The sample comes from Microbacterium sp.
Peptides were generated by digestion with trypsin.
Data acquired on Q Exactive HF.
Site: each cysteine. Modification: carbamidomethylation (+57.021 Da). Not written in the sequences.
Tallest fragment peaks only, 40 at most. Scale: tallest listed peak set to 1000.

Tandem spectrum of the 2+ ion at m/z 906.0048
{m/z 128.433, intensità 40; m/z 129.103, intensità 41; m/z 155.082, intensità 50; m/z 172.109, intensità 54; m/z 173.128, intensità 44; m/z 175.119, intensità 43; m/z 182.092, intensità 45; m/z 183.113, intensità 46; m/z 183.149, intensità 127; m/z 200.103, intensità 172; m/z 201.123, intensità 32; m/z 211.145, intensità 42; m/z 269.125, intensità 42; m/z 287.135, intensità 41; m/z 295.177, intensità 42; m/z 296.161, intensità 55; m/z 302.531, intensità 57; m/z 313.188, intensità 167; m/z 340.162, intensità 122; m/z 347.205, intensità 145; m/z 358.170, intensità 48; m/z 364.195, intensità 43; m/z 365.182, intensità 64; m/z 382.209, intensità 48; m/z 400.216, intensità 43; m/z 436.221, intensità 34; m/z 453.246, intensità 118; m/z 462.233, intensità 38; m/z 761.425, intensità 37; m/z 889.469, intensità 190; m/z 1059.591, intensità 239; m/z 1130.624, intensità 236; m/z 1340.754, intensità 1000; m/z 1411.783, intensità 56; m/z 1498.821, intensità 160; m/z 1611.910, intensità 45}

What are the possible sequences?
QALSAPIAGLGASVLDATR - 99%

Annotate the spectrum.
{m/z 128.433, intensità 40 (n/a); m/z 129.103, intensità 41 (n/a); m/z 155.082, intensità 50 (n/a); m/z 172.109, intensità 54 (a2); m/z 173.128, intensità 44 (internal-LS-CO); m/z 175.119, intensità 43 (y1); m/z 182.092, intensità 45 (b2-H2O); m/z 183.113, intensità 46 (internal-LS-H2O); m/z 183.149, intensità 127 (internal-PI-CO); m/z 200.103, intensità 172 (b2); m/z 201.123, intensità 32 (internal-LS); m/z 211.145, intensità 42 (internal-PI); m/z 269.125, intensità 42 (n/a); m/z 287.135, intensità 41 (n/a); m/z 295.177, intensità 42 (b3-H2O); m/z 296.161, intensità 55 (b3-NH3); m/z 302.531, intensità 57 (n/a); m/z 313.188, intensità 167 (b3); m/z 340.162, intensità 122 (n/a); m/z 347.205, intensità 145 (y3); m/z 358.170, intensità 48 (n/a); m/z 364.195, intensità 43 (n/a); m/z 365.182, intensità 64 (n/a); m/z 382.209, intensità 48 (b4-H2O); m/z 400.216, intensità 43 (b4); m/z 436.221, intensità 34 (n/a); m/z 453.246, intensità 118 (b5-H2O); m/z 462.233, intensità 38 (y4); m/z 761.425, intensità 37 (y7); m/z 889.469, intensità 190 (y9); m/z 1059.591, intensità 239 (y11); m/z 1130.624, intensità 236 (y12); m/z 1340.754, intensità 1000 (y14); m/z 1411.783, intensità 56 (y15); m/z 1498.821, intensità 160 (y16); m/z 1611.910, intensità 45 (y17)}

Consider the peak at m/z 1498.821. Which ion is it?
Peak m/z 1498.821 -> y16: the last 16 residues (SAPIAGLGASVLDATR), charge 1+.

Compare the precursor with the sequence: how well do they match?
Theory gives m/z 906.0047; the error is then +0.1 ppm.

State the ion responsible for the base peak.
At m/z 1340.754 the ion is y14, which denotes the last 14 residues (PIAGLGASVLDATR), charge 1+.